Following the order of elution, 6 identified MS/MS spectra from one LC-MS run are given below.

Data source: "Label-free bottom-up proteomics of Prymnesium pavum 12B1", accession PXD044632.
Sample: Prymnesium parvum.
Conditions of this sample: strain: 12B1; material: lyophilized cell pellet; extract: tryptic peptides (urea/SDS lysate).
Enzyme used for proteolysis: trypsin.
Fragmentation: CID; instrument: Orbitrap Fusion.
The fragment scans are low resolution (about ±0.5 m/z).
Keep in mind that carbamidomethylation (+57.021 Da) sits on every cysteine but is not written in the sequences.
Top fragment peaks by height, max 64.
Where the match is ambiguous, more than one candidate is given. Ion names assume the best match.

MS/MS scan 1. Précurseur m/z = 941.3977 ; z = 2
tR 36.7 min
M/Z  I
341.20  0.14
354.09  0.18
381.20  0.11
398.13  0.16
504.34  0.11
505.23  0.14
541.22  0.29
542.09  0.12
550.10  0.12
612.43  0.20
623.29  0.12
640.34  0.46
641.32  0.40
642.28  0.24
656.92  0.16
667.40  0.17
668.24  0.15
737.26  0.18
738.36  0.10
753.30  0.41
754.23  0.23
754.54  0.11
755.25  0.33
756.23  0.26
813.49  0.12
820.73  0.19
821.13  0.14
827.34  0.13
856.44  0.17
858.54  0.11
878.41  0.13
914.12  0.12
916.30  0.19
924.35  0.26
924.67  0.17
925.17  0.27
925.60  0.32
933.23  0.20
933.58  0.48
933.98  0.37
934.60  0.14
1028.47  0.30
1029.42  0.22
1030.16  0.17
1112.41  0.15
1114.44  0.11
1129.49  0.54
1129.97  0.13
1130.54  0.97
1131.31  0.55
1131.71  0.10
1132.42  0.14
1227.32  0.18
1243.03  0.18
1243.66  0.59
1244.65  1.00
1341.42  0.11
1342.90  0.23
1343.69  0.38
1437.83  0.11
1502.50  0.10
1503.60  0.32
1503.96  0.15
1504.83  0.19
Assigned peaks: 504.34 (y5) | 667.40 (y6 +Y) | 1028.47 (y9 +NCS) | 1129.49 (y10 +T) | 381.20 (b4) | 541.22 (b5 +C) | 640.34 (b6 +V) | 753.30 (b7 +I) | 542.09 (b5 13C) | 1029.42 (y9 13C)
First choice: AGDHCVITNCSYGGTNR
ID confidence: 0.99

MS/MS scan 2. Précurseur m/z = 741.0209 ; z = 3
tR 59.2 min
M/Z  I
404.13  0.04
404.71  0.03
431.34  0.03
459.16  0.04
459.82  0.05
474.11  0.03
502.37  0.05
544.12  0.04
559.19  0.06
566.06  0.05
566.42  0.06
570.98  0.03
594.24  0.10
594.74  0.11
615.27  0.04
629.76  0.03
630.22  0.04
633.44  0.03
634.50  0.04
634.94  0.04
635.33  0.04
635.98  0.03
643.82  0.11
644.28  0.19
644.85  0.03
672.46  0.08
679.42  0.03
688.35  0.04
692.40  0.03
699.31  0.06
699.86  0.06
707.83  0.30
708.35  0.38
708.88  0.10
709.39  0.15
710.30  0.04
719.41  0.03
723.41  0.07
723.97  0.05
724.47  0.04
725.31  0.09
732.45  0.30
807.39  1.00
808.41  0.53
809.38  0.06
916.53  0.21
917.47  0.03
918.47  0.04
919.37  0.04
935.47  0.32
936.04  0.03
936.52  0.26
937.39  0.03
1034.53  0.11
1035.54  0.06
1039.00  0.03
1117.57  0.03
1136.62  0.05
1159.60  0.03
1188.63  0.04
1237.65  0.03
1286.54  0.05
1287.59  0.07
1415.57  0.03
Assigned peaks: 807.39 (y7) | 935.47 (y8 +Q) | 1034.53 (y9 +V) | 431.34 (b4) | 672.46 (b6 +QL) | 594.74 (b11²⁺) | 1286.54 (b12 +V) | 644.28 (b12²⁺) | 707.83 (b13²⁺ +Q) | 692.40 (y6-H2O) | 918.47 (y8-NH3) | 725.31 (b7-H2O) | 808.41 (y7 13C) | 1035.54 (y9 13C)
First choice: KSSQQLADEEAVQPSEEFAK
ID confidence: 0.90

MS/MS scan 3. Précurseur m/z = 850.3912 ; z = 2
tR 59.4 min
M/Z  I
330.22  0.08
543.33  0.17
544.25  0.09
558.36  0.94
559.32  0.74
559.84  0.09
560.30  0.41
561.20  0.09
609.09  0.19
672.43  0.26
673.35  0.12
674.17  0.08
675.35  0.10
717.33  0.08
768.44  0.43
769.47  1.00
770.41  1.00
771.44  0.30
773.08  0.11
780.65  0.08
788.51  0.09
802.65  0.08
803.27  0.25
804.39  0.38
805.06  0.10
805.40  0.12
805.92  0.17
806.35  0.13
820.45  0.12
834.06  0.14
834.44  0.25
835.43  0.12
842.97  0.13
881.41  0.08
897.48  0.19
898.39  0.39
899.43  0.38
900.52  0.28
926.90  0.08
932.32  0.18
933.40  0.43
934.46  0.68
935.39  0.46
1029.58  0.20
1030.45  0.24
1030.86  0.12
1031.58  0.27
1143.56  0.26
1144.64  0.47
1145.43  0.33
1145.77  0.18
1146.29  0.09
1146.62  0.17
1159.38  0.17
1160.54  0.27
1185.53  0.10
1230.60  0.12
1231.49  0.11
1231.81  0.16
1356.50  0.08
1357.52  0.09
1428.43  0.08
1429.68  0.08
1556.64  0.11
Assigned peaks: 558.36 (y5) | 768.44 (y7 +PL) | 897.48 (y8 +E) | 543.33 (b6) | 672.43 (b7 +E) | 803.27 (b8 +M) | 932.32 (b9 +E) | 1029.58 (b10 +P) | 673.35 (b7 13C)
First choice: AAEEAAEMEPLPDAQK
ID confidence: 0.90

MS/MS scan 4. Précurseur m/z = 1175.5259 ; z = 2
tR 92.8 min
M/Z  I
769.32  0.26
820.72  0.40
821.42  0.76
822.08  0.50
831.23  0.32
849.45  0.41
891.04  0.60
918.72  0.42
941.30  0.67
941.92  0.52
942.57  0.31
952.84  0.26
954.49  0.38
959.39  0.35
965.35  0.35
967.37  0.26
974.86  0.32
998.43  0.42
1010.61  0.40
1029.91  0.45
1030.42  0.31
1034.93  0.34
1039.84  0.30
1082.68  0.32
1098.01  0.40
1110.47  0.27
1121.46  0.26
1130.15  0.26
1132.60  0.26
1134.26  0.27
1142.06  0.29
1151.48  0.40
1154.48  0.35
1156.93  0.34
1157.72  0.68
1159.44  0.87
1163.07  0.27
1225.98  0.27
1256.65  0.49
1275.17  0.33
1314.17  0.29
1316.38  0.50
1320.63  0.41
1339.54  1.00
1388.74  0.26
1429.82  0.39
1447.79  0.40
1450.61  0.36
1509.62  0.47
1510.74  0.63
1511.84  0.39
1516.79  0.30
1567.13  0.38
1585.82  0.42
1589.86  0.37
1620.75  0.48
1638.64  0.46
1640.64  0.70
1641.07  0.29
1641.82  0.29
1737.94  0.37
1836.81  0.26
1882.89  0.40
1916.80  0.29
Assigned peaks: 1030.42 (y9) | 1339.54 (y12 +GDH) | 1509.62 (y14 +GI) | 1638.64 (y15 +E) | 1737.94 (y16 +V) | 1836.81 (y17 +V) | 954.49 (y18²⁺ +A) | 1320.63 (b14) | 769.32 (b16²⁺ +GC)
First choice: NSGALAVVEGIGDHGCEYMTGGR
ID confidence: 0.90

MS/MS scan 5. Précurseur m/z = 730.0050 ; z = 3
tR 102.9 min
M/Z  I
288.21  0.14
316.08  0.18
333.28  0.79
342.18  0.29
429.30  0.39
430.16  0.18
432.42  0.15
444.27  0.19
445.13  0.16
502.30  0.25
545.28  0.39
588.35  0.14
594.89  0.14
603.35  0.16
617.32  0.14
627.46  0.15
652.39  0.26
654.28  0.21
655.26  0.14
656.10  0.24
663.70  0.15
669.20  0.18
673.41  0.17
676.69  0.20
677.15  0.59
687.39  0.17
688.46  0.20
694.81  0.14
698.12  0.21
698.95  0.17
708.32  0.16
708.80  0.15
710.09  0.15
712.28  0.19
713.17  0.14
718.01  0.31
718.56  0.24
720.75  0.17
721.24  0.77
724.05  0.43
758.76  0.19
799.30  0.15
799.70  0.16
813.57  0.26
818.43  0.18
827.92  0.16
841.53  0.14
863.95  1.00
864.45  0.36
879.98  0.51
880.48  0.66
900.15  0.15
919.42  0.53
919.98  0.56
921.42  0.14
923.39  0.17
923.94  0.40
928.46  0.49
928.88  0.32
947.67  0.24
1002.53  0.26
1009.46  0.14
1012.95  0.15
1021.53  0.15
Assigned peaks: 333.28 (y2 +WK) | 545.28 (y4 +PD) | 677.15 (y11²⁺) | 863.95 (y14²⁺ +PIY) | 444.27 (b4-H2O) | 818.43 (b7-NH3) | 928.46 (y15²⁺ or b16²⁺) | 1021.53 (b17²⁺ or y17-H2O²⁺) | 724.05 (parent-H2O³⁺)
First choice: QGFEPIYTMIDNPHPDWK
ID confidence: 0.90

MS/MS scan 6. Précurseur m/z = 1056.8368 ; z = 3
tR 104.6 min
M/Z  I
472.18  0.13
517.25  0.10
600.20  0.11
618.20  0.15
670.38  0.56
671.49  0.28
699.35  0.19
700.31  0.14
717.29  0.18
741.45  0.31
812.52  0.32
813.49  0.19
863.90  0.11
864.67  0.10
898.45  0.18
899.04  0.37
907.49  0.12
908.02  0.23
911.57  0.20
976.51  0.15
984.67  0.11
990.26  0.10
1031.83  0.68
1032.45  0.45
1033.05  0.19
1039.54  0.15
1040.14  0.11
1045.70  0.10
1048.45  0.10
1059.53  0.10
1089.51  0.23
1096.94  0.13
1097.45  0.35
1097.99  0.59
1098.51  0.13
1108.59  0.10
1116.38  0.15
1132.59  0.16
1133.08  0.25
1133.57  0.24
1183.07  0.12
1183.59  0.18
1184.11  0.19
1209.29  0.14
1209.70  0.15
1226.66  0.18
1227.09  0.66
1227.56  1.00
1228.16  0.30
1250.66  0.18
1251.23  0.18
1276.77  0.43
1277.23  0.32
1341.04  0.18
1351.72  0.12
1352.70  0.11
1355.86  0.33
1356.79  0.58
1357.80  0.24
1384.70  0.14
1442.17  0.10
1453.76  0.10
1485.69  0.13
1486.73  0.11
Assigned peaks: 1048.45 (y10) | 1250.66 (y12 +DS) | 1031.83 (y20²⁺) | 1097.45 (y21²⁺ +M) | 1132.59 (y22²⁺ +A) | 1183.07 (y23²⁺ +T) | 1227.09 (y24²⁺ +S) | 990.26 (y29³⁺) | 618.20 (b6) | 717.29 (b7 +V) | 976.51 (b10 +STA) | 1227.56 (b24²⁺) | 1355.86 (b27²⁺ +AVS) | 472.18 (b5-H2O) | 600.20 (b6-H2O) | 699.35 (b7-H2O) | 1089.51 (b11-H2O)
First choice: SISDSQVSTAMPAVSADDRDSAFDAVSVLAR
ID confidence: 0.90